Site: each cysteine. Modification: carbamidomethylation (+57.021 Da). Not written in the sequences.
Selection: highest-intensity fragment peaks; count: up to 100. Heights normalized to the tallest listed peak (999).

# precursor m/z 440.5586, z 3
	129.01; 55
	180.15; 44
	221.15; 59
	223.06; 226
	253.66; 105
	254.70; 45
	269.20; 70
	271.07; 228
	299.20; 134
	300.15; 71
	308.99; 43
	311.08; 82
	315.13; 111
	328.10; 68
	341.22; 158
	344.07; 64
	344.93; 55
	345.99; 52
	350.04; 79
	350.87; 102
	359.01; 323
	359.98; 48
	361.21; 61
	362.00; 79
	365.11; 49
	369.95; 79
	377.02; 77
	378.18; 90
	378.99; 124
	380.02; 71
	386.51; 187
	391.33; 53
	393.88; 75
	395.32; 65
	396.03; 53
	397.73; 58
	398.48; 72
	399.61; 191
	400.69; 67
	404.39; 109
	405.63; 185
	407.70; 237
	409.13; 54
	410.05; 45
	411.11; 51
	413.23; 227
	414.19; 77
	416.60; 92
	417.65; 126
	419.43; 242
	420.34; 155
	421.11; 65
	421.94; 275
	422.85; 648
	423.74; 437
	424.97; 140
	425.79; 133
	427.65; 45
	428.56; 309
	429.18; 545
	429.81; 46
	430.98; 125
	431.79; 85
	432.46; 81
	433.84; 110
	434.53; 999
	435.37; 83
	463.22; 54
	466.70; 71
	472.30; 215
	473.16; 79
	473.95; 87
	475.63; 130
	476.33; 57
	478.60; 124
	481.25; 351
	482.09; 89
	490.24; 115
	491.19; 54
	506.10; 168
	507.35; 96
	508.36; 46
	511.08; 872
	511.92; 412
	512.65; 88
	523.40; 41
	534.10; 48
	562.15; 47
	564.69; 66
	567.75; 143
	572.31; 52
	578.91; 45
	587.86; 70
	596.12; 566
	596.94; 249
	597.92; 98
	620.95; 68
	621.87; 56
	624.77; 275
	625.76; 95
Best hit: KIVEQTDM(+15.99)PSR, fairly high, 90%
PTMs: oxidation on M8 | Elemental formula: C54H94N16O20S | Mass error: -0.9 ppm | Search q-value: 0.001 | Stretches of unproven order: I2-V3, E4-T6, P9-R11
Identified fragments:
y5++ 311.08
b3 or b6-H2O++ 341.22
y3 359.01
y3 isotope 359.98
b7++ 407.70
prec-H2O+++ 434.53
b8++ 481.25
y8++ 490.24
y4 506.10
y10++ 596.12

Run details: Digestion was done with trypsin. Precursor fragmentation: CID. Fragment m/z values are accurate only to about 0.5.